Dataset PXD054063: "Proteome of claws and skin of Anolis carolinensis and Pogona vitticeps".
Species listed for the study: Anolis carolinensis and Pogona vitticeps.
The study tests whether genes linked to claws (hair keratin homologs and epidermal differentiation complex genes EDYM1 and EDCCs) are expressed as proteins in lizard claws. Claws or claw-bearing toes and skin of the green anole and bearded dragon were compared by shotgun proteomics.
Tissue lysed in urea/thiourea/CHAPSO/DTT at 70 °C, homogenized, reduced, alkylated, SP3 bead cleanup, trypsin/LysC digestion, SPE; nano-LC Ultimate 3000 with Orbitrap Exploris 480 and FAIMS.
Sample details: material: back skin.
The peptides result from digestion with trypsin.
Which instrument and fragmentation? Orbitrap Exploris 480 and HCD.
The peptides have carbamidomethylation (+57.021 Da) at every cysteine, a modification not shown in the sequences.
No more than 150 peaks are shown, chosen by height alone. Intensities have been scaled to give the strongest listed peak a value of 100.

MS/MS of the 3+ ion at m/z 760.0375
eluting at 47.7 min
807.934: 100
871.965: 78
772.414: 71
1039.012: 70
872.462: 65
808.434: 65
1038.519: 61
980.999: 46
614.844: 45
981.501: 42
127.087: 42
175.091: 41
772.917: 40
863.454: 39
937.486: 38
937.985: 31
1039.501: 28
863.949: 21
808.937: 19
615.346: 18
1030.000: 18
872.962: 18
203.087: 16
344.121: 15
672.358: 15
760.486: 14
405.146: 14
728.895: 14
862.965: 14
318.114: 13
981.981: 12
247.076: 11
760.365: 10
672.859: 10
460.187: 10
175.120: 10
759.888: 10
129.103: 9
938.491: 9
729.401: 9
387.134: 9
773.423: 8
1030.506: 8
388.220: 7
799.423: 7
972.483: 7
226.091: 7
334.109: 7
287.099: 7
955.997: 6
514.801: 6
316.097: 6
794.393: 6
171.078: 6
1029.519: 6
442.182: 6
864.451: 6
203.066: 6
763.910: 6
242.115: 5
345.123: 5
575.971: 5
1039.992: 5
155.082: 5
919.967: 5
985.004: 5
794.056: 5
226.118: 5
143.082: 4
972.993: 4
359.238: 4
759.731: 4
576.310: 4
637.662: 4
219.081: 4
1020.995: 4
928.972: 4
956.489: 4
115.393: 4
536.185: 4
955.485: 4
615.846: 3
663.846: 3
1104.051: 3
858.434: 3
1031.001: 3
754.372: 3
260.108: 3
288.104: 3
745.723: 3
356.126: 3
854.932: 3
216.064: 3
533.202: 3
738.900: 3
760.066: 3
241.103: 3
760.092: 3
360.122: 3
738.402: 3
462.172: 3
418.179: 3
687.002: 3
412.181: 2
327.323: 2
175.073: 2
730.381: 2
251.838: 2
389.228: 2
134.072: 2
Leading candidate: AMDSMQASLDAEAKARNEAIR
Estimated confidence: 0.99
Formula: C91H156N30O34S2
Identified fragments: 175.120 y(1) +R, 359.238 y(3) +AI, 514.801 y(9)^2+, 614.844 y(11)^2+ +AE, 672.358 y(12)^2+ +D, 728.895 y(13)^2+ +L, 772.414 y(14)^2+ +S, 807.934 y(15)^2+ +A, 871.965 y(16)^2+ +Q, 937.486 y(17)^2+ +M, 980.999 y(18)^2+ +S, 1038.519 y(19)^2+ +D, 1104.051 y(20)^2+ +M, 203.087 b(2) +AM, 318.114 b(3) +D, 405.146 b(4) +S, 536.185 b(5) +M, 663.846 y(12)-NH3^2+, 763.910 y(14)-NH3^2+, 799.423 y(15)-NH3^2+, 862.965 y(16)-H2O^2+, 863.454 y(16)-NH3^2+, 928.972 y(17)-NH3^2+, 972.483 y(18)-NH3^2+, 1029.519 y(19)-H2O^2+, 1030.000 y(19)-NH3^2+, 387.134 b(4)-H2O, 175.091 a(2), 754.372 precursor-NH3^3+, 175.073 internal DS-CO, 203.066 internal DS, 219.081 internal SM, 247.076 internal MD, 260.108 internal MQ, 316.097 internal MDS-H2O, 334.109 internal MDS, 418.179 internal SMQA, 615.346 y(11)^2+ isotope, 615.846 y(11)^2+ 2nd isotope, 672.859 y(12)^2+ isotope, 729.401 y(13)^2+ isotope, 772.917 y(14)^2+ isotope, 773.423 y(14)^2+ 2nd isotope, 808.434 y(15)^2+ isotope, 808.937 y(15)^2+ 2nd isotope, 863.949 y(16)-NH3^2+ isotope, 864.451 y(16)-NH3^2+ 2nd isotope, 872.462 y(16)^2+ isotope, 872.962 y(16)^2+ 2nd isotope, 937.985 y(17)^2+ isotope, 938.491 y(17)^2+ 2nd isotope, 972.993 y(18)-NH3^2+ isotope, 981.501 y(18)^2+ isotope, 1030.506 y(19)-NH3^2+ isotope, 1031.001 y(19)-NH3^2+ 2nd isotope, 1039.012 y(19)^2+ isotope